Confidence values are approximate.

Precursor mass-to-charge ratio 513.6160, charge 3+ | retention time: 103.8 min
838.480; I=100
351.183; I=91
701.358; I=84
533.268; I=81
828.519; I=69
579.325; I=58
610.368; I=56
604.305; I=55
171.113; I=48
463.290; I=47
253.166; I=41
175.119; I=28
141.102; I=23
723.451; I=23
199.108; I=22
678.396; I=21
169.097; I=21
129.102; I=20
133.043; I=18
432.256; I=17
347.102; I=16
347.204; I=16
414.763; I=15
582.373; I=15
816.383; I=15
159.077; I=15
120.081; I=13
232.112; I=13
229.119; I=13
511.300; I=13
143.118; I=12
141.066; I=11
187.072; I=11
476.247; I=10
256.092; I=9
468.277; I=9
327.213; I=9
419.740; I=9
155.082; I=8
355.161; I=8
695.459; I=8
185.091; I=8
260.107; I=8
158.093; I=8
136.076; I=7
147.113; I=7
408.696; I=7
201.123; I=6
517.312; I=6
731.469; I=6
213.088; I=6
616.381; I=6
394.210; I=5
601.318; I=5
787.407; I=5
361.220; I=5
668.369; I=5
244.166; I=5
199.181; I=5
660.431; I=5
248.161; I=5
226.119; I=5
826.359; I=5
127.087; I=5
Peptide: (cam)-LRPSVLDPAGEATR
Confidence: 75%
Interpreted peaks:
y(1)	175.119
y(3)	347.204
y(4)	476.247
y(5)	533.268
y(6)	604.305
y(7)	701.358
y(7)^2	351.183
y(8)	816.383
y(8)^2	408.696
b(1)	171.113
b(2)	327.213
b(4)	511.300
b(5)	610.368
b(6)	723.451
b(7)	838.480
b(7)^2	419.740
y(1)-NH3	158.093
a(1)	143.118
a(5)	582.373
a(6)	695.459
int(PA-CO)	141.102
int(GE-CO)	159.077
int(PA)	169.097
int(PS)	185.091
int(GE)	187.072
int(LD-CO)	201.123
int(DP)	213.088
int(PAG)	226.119
int(LD)	229.119
int(PAGE)	355.161

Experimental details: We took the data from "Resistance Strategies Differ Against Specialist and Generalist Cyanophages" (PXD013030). Cleaved with trypsin. MS instrument: Q Exactive | fragmentation: HCD.